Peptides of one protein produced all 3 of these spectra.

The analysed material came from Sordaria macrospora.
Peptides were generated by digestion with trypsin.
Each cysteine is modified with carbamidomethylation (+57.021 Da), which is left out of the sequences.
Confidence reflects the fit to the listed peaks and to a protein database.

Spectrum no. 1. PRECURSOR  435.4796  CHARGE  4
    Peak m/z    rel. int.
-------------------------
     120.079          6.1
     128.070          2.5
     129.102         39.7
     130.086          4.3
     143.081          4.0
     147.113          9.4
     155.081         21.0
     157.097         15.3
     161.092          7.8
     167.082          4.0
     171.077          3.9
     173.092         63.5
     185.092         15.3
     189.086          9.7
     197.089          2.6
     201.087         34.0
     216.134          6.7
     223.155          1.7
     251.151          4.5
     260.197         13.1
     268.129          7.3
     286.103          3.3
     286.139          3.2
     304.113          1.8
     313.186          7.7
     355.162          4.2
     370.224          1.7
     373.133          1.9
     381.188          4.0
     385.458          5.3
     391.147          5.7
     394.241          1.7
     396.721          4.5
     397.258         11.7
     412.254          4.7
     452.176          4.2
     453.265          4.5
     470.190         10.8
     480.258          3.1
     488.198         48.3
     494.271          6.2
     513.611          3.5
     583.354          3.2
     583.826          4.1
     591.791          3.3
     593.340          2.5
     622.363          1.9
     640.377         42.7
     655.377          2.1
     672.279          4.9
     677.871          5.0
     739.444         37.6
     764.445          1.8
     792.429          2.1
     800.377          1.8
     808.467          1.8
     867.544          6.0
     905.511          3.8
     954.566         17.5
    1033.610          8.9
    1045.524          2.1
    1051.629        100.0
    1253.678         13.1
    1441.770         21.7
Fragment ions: 129.102 y1-H2O | 130.086 y1-NH3 | 147.113 y1 | 157.097 internal-VG | 161.092 internal-ST-CO | 167.082 internal-PS-H2O | 171.077 internal-ST-H2O | 173.092 a2 | 185.092 internal-PS | 189.086 internal-ST | 201.087 b2 | 216.134 internal-SK | 223.155 internal-HL-CO | 251.151 internal-HL | 260.197 y2 | 268.129 internal-PST-H2O | 286.103 internal-TSD-H2O | 286.139 internal-PST | 304.113 internal-TSD | 313.186 internal-PSK | 370.224 y7++ | 381.188 internal-GSVH | 385.458 y15++++ | 391.147 internal-STSD | 397.258 y3 | 412.254 internal-PSKV | 488.198 internal-PSTSD | 513.611 y15+++ | 583.354 y5 | 583.826 y11++ | 622.363 y6-H2O | 640.377 y6 | 677.871 y13++ | 739.444 y7 | 867.544 y8 | 954.566 y9 | 1033.610 y10-H2O | 1051.629 y10 | 1253.678 y12 | 1441.770 y14
Possible sequences:
1. AEPSTSDPSKVGSVHLK [0.99]

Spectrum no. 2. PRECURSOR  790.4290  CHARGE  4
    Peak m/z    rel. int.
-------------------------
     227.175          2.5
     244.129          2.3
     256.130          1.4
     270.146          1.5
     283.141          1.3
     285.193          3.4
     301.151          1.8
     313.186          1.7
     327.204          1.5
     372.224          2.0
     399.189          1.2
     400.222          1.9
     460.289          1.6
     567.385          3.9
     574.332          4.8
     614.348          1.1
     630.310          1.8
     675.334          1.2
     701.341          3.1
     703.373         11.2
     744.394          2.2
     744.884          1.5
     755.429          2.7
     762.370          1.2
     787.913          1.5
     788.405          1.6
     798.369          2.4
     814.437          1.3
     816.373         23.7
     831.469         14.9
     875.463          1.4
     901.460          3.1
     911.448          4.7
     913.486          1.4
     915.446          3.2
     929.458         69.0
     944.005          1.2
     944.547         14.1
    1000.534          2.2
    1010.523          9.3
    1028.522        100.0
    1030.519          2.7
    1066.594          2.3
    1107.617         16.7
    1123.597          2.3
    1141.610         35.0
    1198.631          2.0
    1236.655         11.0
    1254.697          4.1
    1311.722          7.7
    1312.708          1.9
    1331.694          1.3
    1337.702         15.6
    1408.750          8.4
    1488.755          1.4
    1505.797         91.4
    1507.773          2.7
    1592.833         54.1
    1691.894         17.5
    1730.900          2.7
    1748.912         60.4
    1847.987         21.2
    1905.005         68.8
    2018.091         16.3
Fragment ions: 227.175 internal-IL | 244.129 internal-GVS | 256.130 internal-SPA | 270.146 internal-PAT | 283.141 internal-NSV-H2O | 301.151 internal-NSV | 313.186 internal-GVGV | 327.204 internal-LGVG | 399.189 internal-PATE | 400.222 internal-NSVV | 460.289 y4 | 574.332 y5 | 630.310 b6 | 675.334 internal-PATEYL | 701.341 b7 | 703.373 y6 | 744.394 y13-H2O++ | 744.884 y13-NH3++ | 787.913 y14-H2O++ | 788.405 y14-NH3++ | 798.369 b8-H2O | 814.437 y7-NH3 | 816.373 b8 | 831.469 y7 | 901.460 a9 | 911.448 b9-H2O | 929.458 b9 | 944.005 y18-H2O++ | 944.547 y8 | 1000.534 y19-H2O++ | 1010.523 b10-H2O | 1028.522 b10 | 1107.617 y9 | 1123.597 b11-H2O | 1141.610 b11 | 1236.655 y10 | 1254.697 b12 | 1311.722 b13 | 1337.702 y11 | 1408.750 y12 | 1488.755 y13-NH3 | 1505.797 y13 | 1592.833 y14 | 1691.894 y15 | 1730.900 y16-H2O | 1748.912 y16 | 1847.987 y17 | 1905.005 y18 | 2018.091 y19
Possible sequences:
1. DGTKLDADIVILGVGVSPATEYLKENSVVR [0.98]

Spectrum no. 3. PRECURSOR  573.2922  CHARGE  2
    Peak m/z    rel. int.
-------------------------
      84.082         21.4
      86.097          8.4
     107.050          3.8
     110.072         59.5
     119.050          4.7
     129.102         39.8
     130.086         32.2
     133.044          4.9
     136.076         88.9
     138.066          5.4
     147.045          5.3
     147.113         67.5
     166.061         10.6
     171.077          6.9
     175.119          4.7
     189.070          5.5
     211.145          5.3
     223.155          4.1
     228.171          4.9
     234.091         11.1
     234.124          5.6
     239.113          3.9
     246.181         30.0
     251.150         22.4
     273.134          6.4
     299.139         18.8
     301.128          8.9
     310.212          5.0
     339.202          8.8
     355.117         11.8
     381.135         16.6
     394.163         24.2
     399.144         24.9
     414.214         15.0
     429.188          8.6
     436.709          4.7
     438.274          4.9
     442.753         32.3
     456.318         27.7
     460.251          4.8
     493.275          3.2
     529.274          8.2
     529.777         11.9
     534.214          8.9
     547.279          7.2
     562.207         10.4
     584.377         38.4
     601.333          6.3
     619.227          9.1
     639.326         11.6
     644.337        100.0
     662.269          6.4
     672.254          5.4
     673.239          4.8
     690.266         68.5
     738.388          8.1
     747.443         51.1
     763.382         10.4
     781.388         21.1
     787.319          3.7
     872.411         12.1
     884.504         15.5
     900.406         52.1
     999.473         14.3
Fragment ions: 84.082 imm K-NH3 | 86.097 imm L/I | 110.072 imm H | 129.102 y1-H2O | 130.086 y1-NH3 | 133.044 a1 | 136.076 imm Y | 147.113 y1 | 211.145 internal-PL | 228.171 y2-H2O | 234.091 a2 | 239.113 internal-TH | 246.181 y2 | 273.134 internal-HY-CO | 301.128 internal-HY | 310.212 internal-PLV | 339.202 internal-GAPL | 381.135 b3-H2O | 394.163 b7++ | 399.144 b3 | 429.188 internal-HYGA | 442.753 y8++ | 456.318 y4 | 493.275 y9++ | 534.214 a4 | 562.207 b4 | 584.377 y6 | 619.227 b5 | 662.269 a6 | 672.254 b6-H2O | 690.266 b6 | 747.443 y7 | 787.319 b7 | 872.411 a8 | 884.504 y8 | 900.406 b8 | 999.473 b9
Possible sequences:
1. CTHYGAPLVK [0.99]

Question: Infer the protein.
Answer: Rieske domain-containing protein (SMACR_09295, A0A8S9A1D5).

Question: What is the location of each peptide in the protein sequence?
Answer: CTHYGAPLVK (102-111), AEPSTSDPSKVGSVHLK (392-408), DGTKLDADIVILGVGVSPATEYLKENSVVR (409-438).

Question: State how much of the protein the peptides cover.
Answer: The sequence coverage is 57 of 598 residues, equal to 10%.